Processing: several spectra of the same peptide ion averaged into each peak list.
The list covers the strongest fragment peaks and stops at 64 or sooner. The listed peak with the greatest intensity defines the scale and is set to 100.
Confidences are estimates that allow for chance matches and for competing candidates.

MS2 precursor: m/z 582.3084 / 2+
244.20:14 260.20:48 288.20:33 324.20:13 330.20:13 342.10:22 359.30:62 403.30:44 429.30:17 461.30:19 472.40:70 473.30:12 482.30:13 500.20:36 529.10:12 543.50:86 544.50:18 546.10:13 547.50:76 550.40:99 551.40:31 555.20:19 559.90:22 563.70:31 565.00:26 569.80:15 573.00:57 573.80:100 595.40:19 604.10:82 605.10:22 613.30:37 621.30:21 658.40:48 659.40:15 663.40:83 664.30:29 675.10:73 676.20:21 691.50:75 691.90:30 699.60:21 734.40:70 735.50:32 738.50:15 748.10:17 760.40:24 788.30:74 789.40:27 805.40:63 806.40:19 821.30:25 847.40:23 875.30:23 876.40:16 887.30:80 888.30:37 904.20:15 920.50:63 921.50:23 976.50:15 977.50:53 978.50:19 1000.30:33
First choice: WGDFDALVLK
Reliability: very strong, 99%
Elemental formula: C56H82N12O15; Matched intensity: 28%; Protein match: Palmitoyl-protein thioesterase-dolichyl pyrophosphate phosphatase fusion 1 (pdf1, O59747); Protein positions: 303-312; Species: Schizosaccharomyces pombe; Stretches of unproven order: L9-K10
Peaks accounted for: 543.50 (y5), 472.40 (y4), 920.50 (y8), 805.40 (y7 or b7), 359.30 (y3), 977.50 (y9), 658.40 (y6), 260.20 (y2), 403.30 (y7^2), 921.50 (y8 M+1), 621.30 (b5), 978.50 (y9 M+1), 544.50 (y5 M+1), 659.40 (y6 M+1), 244.20 (b2), 473.30 (y4 M+1)

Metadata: The sample originates from Schizosaccharomyces pombe. Fragmentation method: CID. Fragment masses are of low resolution, good to about 0.5 m/z.